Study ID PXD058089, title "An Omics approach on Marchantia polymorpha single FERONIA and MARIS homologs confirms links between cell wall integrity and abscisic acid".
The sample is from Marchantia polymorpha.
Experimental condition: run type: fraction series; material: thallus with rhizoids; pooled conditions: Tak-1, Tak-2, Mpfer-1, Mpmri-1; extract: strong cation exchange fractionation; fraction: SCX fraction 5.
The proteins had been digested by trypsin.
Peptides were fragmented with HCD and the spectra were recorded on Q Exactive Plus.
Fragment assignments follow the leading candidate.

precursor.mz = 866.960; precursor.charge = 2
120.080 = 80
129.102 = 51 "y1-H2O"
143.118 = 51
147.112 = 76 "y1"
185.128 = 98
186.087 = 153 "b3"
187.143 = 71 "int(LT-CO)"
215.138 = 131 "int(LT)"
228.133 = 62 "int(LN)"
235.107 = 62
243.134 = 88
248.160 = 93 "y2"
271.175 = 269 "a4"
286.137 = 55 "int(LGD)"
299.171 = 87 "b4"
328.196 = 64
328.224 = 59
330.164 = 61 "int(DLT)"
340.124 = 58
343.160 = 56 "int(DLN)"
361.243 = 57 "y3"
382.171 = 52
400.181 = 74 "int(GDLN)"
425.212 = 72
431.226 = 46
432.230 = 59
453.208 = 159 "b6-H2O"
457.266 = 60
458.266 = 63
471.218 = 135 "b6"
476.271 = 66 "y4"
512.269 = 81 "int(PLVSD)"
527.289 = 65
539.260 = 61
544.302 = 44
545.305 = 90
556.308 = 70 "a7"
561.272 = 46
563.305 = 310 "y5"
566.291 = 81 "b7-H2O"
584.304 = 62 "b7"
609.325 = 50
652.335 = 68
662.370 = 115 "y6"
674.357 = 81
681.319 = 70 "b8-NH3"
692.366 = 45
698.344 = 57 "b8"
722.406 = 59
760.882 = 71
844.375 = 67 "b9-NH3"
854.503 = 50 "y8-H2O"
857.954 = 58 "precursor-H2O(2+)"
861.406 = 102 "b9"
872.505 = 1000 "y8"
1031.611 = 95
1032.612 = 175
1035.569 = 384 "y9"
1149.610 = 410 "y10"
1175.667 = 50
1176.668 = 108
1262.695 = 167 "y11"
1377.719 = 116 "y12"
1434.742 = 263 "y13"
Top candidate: AGGLGDLNYPLVSDLTK
How sure: 0.99
Could also be: nothing close
PTMs: none; Calculated mass: 1731.9043 Da; Backbone bonds with an ion: 13 of 16; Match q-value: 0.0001; Residues the ladder does not order: A1-G3, P10-L11